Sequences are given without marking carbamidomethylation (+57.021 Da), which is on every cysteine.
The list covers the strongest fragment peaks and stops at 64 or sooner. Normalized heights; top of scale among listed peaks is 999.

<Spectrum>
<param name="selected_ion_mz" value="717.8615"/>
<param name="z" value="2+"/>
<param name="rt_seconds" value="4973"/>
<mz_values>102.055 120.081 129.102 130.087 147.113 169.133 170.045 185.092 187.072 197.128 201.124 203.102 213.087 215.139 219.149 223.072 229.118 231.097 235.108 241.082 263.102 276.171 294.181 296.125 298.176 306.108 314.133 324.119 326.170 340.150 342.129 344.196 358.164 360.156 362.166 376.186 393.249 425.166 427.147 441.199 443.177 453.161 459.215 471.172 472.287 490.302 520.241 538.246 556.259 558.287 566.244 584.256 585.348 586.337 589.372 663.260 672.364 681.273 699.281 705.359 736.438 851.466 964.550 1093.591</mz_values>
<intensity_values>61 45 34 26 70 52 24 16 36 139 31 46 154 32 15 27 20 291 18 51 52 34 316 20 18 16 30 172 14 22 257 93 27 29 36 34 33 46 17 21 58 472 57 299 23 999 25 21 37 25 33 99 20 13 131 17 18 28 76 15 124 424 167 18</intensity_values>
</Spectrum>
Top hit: [-17.0265]-QETEIDFVPVFK
Confidence in the match: 99%
Formula: C68H99N13O21
Monoisotopic mass: 1433.7078 Da
Mass error: +0.4 ppm
Share of listed intensity explained: 90%
Bond coverage: 10 of 11
Source protein: Serpin domain-containing protein (PSYICH_LOCUS5996, A0A9P0CN97)
Protein's organism: Psylliodes chrysocephalus
Stretches of unproven order: Q1-E2
Interpreted peaks: 102.055 -> Imm-E | 120.081 -> Imm-F | 129.102 -> y1-18 | 130.087 -> y1-17 | 147.113 -> y1 | 169.133 -> internal VP-28 | 197.128 -> internal VP | 201.124 -> internal ID-28 | 203.102 -> internal ET-28 | 213.087 -> a2 | 223.072 -> b2-18 | 229.118 -> internal ID | 231.097 -> internal ET | 235.108 -> internal DF-28 | 241.082 -> b2 | 263.102 -> internal DF | 276.171 -> y2-18 | 294.181 -> y2 | 314.133 -> a3 | 324.119 -> b3-18 | 340.150 -> internal EID-18 | 342.129 -> b3 | 344.196 -> internal FVP | 358.164 -> internal EID | 376.186 -> internal IDF | 393.249 -> y3 | 443.177 -> a4 | 453.161 -> b4-18 | 471.172 -> b4 | 490.302 -> y4 | 556.259 -> a5 | 566.244 -> b5-18 | 584.256 -> b5 | 589.372 -> y5 | 681.273 -> b6-18 | 699.281 -> b6 | 736.438 -> y6 | 851.466 -> y7 | 964.550 -> y8 | 1093.591 -> y9

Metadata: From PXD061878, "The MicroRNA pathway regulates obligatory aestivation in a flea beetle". This sample is of Psylliodes chrysocephalus origin. Sample details: material: whole body, adult females (pool of 4). Enzyme used for proteolysis: trypsin. Tandem mass spectra were obtained on Q Exactive by means of HCD fragmentation.